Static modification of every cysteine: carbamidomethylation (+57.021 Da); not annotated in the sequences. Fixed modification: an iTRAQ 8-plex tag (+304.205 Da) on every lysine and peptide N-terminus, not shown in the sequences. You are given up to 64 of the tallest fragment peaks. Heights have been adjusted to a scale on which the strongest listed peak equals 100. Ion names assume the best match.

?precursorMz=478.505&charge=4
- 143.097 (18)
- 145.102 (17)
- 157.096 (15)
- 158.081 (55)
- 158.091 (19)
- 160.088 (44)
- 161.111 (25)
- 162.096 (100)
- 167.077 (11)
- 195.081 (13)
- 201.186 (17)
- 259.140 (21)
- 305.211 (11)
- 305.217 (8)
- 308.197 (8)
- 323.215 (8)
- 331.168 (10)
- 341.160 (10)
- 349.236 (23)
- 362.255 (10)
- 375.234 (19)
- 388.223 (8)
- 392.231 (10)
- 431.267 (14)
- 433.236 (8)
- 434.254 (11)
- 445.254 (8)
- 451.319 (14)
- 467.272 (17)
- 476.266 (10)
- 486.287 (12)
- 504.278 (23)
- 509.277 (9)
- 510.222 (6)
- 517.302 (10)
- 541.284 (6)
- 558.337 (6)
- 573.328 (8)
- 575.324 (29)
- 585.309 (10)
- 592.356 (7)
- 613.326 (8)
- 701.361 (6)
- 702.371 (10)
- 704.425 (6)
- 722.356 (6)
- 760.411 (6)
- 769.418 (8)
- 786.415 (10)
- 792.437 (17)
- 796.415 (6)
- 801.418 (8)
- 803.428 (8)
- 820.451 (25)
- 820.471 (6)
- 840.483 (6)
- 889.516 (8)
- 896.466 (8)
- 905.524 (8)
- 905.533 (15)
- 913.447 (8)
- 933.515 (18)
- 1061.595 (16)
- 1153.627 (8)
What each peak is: 375.23 y3 | 504.28 y4 | 575.32 y5 | 722.36 y6 | 331.17 y11++++ | 434.25 b1 | 820.45 b4 | 933.52 b5 | 467.27 b5++ | 1061.60 b6 | 158.09 y1-NH3 | 259.14 y2-NH3 | 786.42 y7-CH4SO | 573.33 b2-NH3 | 702.37 b3-NH3 | 803.43 b4-NH3 | 305.22 cleaved tag
Match: ERETLQQM[+15.9949]AEVTR, 0.99
Mods: oxidation on M8 | Elemental formula: C71[13C]7H135N24[15N]O28S | Cleavages seen: 9 of 12 | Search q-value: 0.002 | Source protein: Glucosidase 2 subunit beta (PRKCSH, A0ABI7ZR54) | Location: 122-134 | Observed mass: 1909.991 Da | Order not fixed by the main ion series: E3-T4, V11-R13

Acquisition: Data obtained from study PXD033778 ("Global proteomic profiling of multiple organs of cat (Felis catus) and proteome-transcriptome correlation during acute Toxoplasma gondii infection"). The sample was obtained from Felis catus. Experimental condition: time: 7 days post-infection. Proteins were proteolysed with trypsin. Acquired on TripleTOF 5600.